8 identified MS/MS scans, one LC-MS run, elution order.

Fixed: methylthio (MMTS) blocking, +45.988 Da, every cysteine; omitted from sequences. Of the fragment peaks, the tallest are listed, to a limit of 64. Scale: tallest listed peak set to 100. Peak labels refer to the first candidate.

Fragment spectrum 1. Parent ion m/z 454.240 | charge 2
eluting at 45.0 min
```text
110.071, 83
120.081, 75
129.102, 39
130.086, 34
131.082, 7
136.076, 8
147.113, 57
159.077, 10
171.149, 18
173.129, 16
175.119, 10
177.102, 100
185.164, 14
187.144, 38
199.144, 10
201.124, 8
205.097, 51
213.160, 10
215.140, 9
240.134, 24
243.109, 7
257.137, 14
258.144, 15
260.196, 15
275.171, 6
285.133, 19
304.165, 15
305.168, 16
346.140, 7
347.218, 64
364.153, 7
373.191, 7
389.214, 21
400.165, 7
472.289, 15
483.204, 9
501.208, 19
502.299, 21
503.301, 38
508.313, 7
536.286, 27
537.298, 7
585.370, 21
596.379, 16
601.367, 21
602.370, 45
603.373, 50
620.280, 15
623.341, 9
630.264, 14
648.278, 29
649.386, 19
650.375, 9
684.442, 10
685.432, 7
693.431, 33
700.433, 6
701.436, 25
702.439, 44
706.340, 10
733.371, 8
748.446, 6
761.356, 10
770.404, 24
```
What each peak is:
147.113 y1 +K
260.196 y2 +L
508.313 y4 +TF
623.341 y5 +D
770.404 y6 +F
285.133 b2 +HF
400.165 b3 +D
501.208 b4 +T
648.278 b5 +F
761.356 b6 +L
129.102 y1-H2O
130.086 y1-NH3
483.204 b4-H2O
630.264 b5-H2O
257.137 a2
620.280 a5
733.371 a6
346.140 FDT-H2O internal
364.153 FDT internal
110.071 H immonium
120.081 F immonium
Peptide call: HFDTFLK (confidence 99%)
Residues the ladder does not order: none

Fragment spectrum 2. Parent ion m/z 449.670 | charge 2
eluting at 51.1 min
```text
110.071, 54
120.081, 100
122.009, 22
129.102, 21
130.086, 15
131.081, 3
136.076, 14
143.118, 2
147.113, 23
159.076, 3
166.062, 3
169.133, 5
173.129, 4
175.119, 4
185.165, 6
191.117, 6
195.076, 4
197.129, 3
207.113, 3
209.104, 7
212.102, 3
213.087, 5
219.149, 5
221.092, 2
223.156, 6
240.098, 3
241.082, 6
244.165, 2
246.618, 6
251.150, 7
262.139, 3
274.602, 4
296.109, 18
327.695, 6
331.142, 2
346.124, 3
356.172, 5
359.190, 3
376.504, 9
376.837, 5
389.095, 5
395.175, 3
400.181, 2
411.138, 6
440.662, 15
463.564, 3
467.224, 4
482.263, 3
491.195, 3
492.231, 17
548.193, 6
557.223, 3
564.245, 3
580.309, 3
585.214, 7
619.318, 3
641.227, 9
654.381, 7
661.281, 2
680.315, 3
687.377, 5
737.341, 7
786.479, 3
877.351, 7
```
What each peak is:
147.113 y1 +K
296.109 y2 +C
395.175 y3 +V
492.231 y4 +P
246.618 y4^2
641.227 y5 +C
129.102 y1-H2O
130.086 y1-NH3
240.098 b2-H2O
241.082 b2-NH3
389.095 b3-H2O
585.214 b5-H2O
440.662 precursor-H2O^2
346.124 CPV internal
Peptide call: QECPVCK (confidence 99%)
Residues the ladder does not order: Q1-E2

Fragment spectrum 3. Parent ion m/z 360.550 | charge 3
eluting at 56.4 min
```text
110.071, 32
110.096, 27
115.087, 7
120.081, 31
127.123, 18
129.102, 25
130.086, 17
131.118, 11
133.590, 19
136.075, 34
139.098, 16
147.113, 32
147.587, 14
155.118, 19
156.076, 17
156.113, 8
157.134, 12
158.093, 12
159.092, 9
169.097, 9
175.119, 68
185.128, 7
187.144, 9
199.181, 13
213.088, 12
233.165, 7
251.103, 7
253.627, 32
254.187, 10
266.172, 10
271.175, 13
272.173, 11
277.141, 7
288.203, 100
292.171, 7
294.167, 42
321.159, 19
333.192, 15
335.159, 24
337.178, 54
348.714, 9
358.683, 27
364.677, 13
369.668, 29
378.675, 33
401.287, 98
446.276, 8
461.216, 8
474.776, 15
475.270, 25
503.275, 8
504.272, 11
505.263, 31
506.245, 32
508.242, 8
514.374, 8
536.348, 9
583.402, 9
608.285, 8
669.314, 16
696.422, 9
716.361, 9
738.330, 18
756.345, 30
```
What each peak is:
147.113 y1 +K
333.192 y2 +W
446.276 y3 +L
292.171 y4^2 +H
696.422 y5 +L
348.714 y5^2
129.102 y1-H2O
130.086 y1-NH3
475.270 y8-NH3^2
110.071 H immonium
159.092 W immonium
Peptide call: IQAALHLWK (confidence 90%)
Source protein: Tetratricopeptide repeat protein 39B (Ttc39b, D3ZC96) | Residues the ladder does not order: I1-A4

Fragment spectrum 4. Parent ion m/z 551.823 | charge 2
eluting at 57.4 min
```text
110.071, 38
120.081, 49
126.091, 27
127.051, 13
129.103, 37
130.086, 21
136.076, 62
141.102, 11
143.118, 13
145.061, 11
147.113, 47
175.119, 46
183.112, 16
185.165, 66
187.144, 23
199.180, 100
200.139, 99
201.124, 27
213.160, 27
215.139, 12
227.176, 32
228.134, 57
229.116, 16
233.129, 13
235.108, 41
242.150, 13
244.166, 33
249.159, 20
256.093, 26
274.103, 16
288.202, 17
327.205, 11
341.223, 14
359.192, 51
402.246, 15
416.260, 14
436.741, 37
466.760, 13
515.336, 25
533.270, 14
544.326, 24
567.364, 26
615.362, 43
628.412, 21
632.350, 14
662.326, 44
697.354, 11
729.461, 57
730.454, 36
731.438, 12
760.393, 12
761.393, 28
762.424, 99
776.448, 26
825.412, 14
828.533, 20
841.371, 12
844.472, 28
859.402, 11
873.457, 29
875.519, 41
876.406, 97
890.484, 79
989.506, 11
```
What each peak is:
175.119 y1 +R
288.202 y2 +I
416.260 y3 +Q
544.326 y4 +Q
615.362 y5 +A
762.424 y6 +F
890.484 y7 +Q
213.160 b2 +VL
341.223 b3 +Q
873.457 y7-NH3
185.165 a2
120.081 F immonium
Peptide call: VLQFAQQIR (confidence 99%)
Source protein: Myogenesis-regulating glycosidase (Myorg, A6IIV2) | Residues the ladder does not order: V1-L2

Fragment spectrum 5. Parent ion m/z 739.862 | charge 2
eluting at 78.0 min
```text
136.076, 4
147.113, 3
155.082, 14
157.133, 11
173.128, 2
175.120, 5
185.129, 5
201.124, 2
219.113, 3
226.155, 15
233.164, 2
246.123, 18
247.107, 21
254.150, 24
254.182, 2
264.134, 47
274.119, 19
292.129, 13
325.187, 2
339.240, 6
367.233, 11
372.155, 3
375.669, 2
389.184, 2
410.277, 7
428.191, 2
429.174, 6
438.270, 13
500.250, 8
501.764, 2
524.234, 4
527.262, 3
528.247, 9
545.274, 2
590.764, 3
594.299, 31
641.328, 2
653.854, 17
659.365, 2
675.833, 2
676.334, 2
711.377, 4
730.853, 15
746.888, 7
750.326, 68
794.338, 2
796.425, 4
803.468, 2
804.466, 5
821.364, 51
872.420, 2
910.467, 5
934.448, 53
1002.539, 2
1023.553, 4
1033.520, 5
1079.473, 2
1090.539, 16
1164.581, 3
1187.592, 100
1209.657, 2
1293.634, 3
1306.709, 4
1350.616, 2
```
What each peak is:
175.120 y1 +R
524.234 y4 +TCV
750.326 y6 +PE
375.669 y6^2
821.364 y7 +A
934.448 y8 +L
1033.520 y9 +V
1090.539 y10 +G
1187.592 y11 +P
594.299 y11^2
675.833 y12^2 +Y
292.129 b2 +QY
389.184 b3 +P
545.274 b5 +GV
274.119 b2-H2O
372.155 b3-NH3
428.191 b4-H2O
429.174 b4-NH3
527.262 b5-H2O
528.247 b5-NH3
641.328 b6-NH3
711.377 b7-H2O
264.134 a2
730.853 precursor-H2O^2
155.082 PG internal
157.133 LA-CO internal
185.129 LA internal
254.150 PGV internal
367.233 PGVL internal
438.270 PGVLA internal
136.076 Y immonium
676.334 y12^2+i
Peptide call: QYPGVLAPETCVR (confidence 99%)
Source protein: Peroxisomal bifunctional enzyme (Ehhadh, P07896) | Residues the ladder does not order: P8-E9, T10-V12

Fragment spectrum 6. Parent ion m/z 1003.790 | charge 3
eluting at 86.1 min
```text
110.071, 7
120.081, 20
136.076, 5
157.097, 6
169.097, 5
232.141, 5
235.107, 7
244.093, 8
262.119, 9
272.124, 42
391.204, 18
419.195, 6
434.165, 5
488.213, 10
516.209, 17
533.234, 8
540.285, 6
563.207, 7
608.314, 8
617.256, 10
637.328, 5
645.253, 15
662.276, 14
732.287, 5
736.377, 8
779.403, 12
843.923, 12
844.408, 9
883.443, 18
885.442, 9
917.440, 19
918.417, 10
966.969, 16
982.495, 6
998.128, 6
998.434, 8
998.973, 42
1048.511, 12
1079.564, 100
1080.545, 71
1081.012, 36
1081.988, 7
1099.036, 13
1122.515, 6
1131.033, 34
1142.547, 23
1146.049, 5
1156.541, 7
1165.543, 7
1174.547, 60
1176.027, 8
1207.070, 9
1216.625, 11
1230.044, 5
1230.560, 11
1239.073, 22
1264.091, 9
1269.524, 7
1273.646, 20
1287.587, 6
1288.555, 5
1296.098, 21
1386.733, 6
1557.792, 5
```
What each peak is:
232.141 y2 +GR
608.314 y5 +TQF
736.377 y6 +Q
883.443 y7 +F
1079.564 y9 +PV
540.285 y9^2
1216.625 y10 +H
1273.646 y11 +G
637.328 y11^2
1386.733 y12 +L
1557.792 y14 +GN
779.403 y14^2
843.923 y15^2 +E
917.440 y16^2 +M(+15.99)
998.973 y17^2 +Y
1131.033 y19^2 +TY
1174.547 y20^2 +S
1239.073 y21^2 +E
1296.098 y22^2 +N
157.097 b2 +VG
272.124 b3 +D
419.195 b4 +F
533.234 b5 +N
662.276 b6 +E
885.442 y16-CH4SO^2
966.969 y17-CH4SO^2
1099.036 y19-CH4SO^2
1122.515 y19-NH3^2
1142.547 y20-CH4SO^2
1165.543 y20-H2O^2
1207.070 y21-CH4SO^2
1230.560 y21-NH3^2
1264.091 y22-CH4SO^2
1287.587 y22-NH3^2
516.209 b5-NH3
645.253 b6-NH3
732.287 b7-NH3
244.093 NE internal
262.119 FN internal
434.165 GDFN internal
110.071 H immonium
120.081 F immonium
136.076 Y immonium
Peptide call: VGDFNESTYYM(+15.99)EGNLGHPVFQTQFGR (confidence 99%)
Source protein: Beta-ureidopropionase (Upb1, Q03248) | Residues the ladder does not order: V1-G2, T8-Y9, G13-N14, P18-V19, T22-F24, G25-R26

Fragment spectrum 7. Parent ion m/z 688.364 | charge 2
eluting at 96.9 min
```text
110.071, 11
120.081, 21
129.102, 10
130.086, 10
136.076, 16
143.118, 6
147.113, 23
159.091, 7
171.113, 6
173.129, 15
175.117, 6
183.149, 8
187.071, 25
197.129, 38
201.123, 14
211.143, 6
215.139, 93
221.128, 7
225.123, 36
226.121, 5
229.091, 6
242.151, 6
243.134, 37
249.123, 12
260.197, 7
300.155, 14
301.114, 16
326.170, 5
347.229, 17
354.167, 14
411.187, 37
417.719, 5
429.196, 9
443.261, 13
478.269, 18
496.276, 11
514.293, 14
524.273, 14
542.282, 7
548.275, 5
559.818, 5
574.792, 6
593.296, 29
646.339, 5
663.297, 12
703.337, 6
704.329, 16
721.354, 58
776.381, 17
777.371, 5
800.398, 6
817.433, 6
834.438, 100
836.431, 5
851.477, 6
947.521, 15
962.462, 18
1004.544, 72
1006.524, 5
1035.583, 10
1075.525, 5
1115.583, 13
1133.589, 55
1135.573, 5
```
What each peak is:
147.113 y1 +K
260.197 y2 +I
347.229 y3 +S
478.269 y4 +M
593.296 y5 +D
721.354 y6 +Q
834.438 y7 +L
417.719 y7^2
947.521 y8 +L
1004.544 y9 +G
1133.589 y10 +E
243.134 b2 +EL
429.196 b4 +EG
542.282 b5 +L
129.102 y1-H2O
130.086 y1-NH3
703.337 y6-H2O
704.329 y6-NH3
1115.583 y10-H2O
225.123 b2-H2O
354.167 b3-H2O
411.187 b4-H2O
524.273 b5-H2O
215.139 a2
143.118 GL-CO internal
171.113 GL internal
173.129 SI-CO internal
187.071 EG internal
201.123 SI internal
242.151 LQ internal
300.155 LEG internal
Peptide call: ELEGLLQDMSIK (confidence 99%)
Source protein: MIA SH3 domain ER export factor 3 (Mia3, A0ABK0LMS4) | Residues the ladder does not order: E1-L2

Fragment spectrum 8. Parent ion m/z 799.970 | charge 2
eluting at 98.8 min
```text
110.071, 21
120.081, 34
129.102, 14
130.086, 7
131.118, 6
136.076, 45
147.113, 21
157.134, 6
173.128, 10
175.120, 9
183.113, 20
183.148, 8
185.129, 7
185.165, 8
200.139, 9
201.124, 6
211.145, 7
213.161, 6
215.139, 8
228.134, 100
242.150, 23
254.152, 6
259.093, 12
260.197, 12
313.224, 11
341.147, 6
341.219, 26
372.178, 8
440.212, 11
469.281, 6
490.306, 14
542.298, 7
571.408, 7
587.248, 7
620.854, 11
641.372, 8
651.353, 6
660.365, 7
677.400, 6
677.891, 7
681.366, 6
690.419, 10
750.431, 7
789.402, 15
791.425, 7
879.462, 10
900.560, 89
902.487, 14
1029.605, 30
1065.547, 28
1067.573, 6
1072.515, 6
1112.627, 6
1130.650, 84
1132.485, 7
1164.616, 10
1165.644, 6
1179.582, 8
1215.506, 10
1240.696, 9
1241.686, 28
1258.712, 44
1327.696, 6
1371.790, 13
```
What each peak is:
147.113 y1 +K
260.197 y2 +L
490.306 y4 +MV
690.419 y6 +TV
900.560 y8 +PL
1029.605 y9 +E
1130.650 y10 +T
1258.712 y11 +Q
1371.790 y12 +L
228.134 b3 +GAV
341.219 b4 +L
469.281 b5 +Q
129.102 y1-H2O
130.086 y1-NH3
1240.696 y11-H2O
1241.686 y11-NH3
620.854 y11-H2O^2
677.400 y12-H2O^2
677.891 y12-NH3^2
200.139 a3
313.224 a4
173.128 TV-CO internal
183.113 TV-H2O internal
183.148 PL-CO internal
185.165 VL-CO internal
201.124 TV internal
211.145 PL internal
213.161 VL internal
215.139 LT internal
242.150 LQ internal
542.298 PLTVM internal
641.372 PLTVMV internal
Peptide call: GAVLQTEPLTVMVLK (confidence 99%)
Residues the ladder does not order: G1-V3, P8-L9, T10-V11, M12-V13

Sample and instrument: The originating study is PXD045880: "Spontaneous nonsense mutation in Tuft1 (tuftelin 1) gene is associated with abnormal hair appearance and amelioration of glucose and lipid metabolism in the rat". Species: Rattus norvegicus. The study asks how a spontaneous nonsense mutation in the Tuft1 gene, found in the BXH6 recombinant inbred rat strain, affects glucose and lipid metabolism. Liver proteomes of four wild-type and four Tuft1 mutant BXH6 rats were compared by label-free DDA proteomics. The sample: strain: BXH6 recombinant inbred; material: liver; genotype: Tuft1 nonsense mutant. Digestion was done with trypsin. The instrument was Orbitrap Exploris 480, and the fragmentation method was HCD.